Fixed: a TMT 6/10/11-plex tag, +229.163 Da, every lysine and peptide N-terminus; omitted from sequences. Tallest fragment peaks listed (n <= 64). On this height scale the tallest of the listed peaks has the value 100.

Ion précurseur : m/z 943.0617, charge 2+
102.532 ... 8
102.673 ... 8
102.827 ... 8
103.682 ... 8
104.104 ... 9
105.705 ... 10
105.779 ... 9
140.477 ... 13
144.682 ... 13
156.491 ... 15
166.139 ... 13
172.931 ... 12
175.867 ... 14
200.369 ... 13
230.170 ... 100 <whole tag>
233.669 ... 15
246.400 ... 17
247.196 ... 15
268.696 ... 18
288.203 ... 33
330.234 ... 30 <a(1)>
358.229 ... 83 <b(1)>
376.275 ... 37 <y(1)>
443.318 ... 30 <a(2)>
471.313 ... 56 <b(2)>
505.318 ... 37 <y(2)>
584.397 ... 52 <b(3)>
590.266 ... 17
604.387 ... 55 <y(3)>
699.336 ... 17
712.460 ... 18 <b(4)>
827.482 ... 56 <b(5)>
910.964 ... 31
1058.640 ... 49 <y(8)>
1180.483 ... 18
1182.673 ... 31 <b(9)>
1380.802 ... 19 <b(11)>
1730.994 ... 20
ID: QILQDGGLQVVEK
ID confidence: 99%
Close rivals: -
Mods: only the fixed ones; Formula: C78[13C]8H147N19[15N]2O25; Precursor mass error: +0.1 ppm; Intensity explained: 65%; Backbone bonds with an ion: 9 of 12; Precursor neutral mass: 1884.109 Da

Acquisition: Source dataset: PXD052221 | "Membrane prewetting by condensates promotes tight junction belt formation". Organism(s): Canis lupus familiaris. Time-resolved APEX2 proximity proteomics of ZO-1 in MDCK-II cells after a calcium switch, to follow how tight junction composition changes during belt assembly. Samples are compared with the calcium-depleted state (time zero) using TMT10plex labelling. Experimental condition: strain: MDCK-II. The protease here was trypsin. The peptides were measured on Orbitrap Fusion Lumos.